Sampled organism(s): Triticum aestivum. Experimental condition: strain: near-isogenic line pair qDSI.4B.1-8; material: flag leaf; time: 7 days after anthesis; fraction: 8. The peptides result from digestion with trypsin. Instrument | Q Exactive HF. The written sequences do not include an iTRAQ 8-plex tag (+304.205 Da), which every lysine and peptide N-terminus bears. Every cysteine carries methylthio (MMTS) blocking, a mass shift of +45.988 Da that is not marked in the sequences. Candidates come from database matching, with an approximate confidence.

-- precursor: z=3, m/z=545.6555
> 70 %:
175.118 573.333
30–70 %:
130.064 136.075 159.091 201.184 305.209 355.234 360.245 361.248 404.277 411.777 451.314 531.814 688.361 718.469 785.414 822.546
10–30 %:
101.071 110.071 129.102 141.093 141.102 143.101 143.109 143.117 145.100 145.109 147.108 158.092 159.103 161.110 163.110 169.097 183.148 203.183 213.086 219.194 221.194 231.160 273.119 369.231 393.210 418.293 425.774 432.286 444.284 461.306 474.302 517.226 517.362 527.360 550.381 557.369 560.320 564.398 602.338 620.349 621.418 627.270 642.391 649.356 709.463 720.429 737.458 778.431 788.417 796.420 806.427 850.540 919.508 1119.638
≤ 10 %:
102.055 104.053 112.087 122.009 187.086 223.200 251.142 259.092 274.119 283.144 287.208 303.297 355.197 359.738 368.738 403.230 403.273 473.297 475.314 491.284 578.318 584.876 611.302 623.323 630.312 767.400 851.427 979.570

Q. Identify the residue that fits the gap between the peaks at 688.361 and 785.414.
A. Here the gap is 97.053, a match for proline (P) with its residue mass of 97.053.

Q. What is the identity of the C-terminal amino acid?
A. Residue: arginine (R).

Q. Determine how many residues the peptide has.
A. Peptide length = 11 residues.

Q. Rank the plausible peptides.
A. RIYLPN(deam)GLLDR - confident, 99%

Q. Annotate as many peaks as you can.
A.
- 112.087: immonium R-NH3
- 136.075: immonium Y
- 158.092: y1-NH3
- 175.118: y1
- 231.160: b1²⁺
- 273.119: y2-NH3
- 305.209: tag ion
- 369.231: b3²⁺
- 393.210: y7²⁺
- 403.230: y3
- 425.774: b4²⁺
- 461.306: b1
- 474.302: b5²⁺
- 531.814: b6²⁺
- 557.369: b2-NH3
- 560.320: b7²⁺
- 573.333: y5
- 611.302: internal PN(deam)GLLD
- 688.361: y6
- 709.463: a3
- 720.429: b3-NH3
- 737.458: b3
- 767.400: y7-H2O
- 785.414: y7
- 822.546: a4
- 850.540: b4
- 1119.638: b7

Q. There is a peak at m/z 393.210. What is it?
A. Identity of m/z 393.210: y7²⁺ - the last 7 residues (PNGLLDR), charge 2+.

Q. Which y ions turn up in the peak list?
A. y1, y3, y5, y6 and y7.

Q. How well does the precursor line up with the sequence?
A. Against the calculated m/z of 545.6559, the error is -0.7 ppm.